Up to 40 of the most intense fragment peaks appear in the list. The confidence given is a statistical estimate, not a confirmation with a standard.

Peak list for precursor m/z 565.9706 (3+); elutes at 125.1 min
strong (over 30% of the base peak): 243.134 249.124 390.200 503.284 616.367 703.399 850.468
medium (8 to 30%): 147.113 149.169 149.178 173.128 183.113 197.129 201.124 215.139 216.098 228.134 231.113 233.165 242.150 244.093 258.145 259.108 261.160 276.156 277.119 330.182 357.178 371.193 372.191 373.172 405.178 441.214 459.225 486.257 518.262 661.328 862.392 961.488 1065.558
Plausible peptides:
* GAIEFLSQFSILNEK (confidence 99%)
Mods: none
Formula: C78H122N18O24
Matched intensity: 85%
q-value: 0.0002
Observed mass: 1694.890 Da
Residues the ladder does not order: G1-I3, S7-Q8
Fragment assignments:
mz,ion
147.11,y1
173.13,int LS-CO
183.11,int LS-H2O
201.12,int LS
215.14,int IE-CO
216.10,int SQ
228.13,int LN
233.17,int FL-CO
242.15,b3
243.13,int IE
244.09,int NE
249.12,int EF-CO
258.15,y2-H2O
259.11,int EF-H2O
261.16,int FL
276.16,y2
277.12,int EF
357.18,int LNE
371.19,b4
372.19,y3-H2O
373.17,y3-NH3
390.20,y3
486.26,y4-NH3
503.28,y4
518.26,b5
616.37,y5
703.40,y6
850.47,y7
1065.56,y9

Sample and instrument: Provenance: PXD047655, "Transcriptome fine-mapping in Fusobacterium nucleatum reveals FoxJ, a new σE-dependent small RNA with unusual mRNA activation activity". The sample was taken from Fusobacterium nucleatum subsp. nucleatum ATCC 23726. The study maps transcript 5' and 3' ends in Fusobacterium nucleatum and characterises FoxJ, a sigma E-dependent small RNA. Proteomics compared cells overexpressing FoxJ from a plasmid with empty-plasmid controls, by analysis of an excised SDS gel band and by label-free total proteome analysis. Conditions of this sample: strain: ATCC 23726; material: cells; genome: NZ_CP028109.1. Proteins were subjected to digestion with trypsin. Spectra from Orbitrap Fusion, fragmentation method HCD.